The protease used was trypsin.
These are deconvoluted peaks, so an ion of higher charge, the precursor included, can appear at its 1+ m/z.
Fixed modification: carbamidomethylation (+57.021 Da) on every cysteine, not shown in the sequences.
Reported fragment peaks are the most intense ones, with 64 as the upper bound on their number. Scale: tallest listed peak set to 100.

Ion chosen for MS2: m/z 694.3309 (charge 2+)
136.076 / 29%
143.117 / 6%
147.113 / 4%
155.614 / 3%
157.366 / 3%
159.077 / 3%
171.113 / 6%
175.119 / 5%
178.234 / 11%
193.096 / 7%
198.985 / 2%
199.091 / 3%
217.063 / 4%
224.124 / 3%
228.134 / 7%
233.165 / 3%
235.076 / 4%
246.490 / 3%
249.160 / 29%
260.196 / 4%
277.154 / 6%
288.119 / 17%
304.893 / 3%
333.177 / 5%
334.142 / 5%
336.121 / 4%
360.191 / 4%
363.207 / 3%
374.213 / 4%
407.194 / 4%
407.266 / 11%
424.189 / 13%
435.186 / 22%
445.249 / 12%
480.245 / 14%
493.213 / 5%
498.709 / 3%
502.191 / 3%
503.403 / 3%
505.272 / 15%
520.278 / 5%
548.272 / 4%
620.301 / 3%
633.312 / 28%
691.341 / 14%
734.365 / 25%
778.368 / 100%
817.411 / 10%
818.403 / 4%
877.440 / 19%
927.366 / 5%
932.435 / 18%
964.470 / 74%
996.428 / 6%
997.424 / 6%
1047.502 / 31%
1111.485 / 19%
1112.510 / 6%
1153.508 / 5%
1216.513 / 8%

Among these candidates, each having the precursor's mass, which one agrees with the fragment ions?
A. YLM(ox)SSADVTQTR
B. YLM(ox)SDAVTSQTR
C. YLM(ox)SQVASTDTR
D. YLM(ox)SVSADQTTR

Final answer: D, YLM(ox)SVSADQTTR.

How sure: confident
Interpreted peaks: 136.076 (imm(Y)) | 159.077 (int. SA) | 175.119 (y1) | 217.063 (int. M(ox)S-H2O) | 235.076 (int. M(ox)S) | 249.160 (a2) | 277.154 (b2) | 334.142 (int. M(ox)SV) | 360.191 (y3-NH3) | 424.189 (b3) | 493.213 (b4-H2O) | 505.272 (y4) | 620.301 (y5) | 691.341 (y6) | 778.368 (y7) | 877.440 (y8) | 964.470 (y9) | 1047.502 (y10-CH4SO) | 1111.485 (y10) | 1112.510 (b10)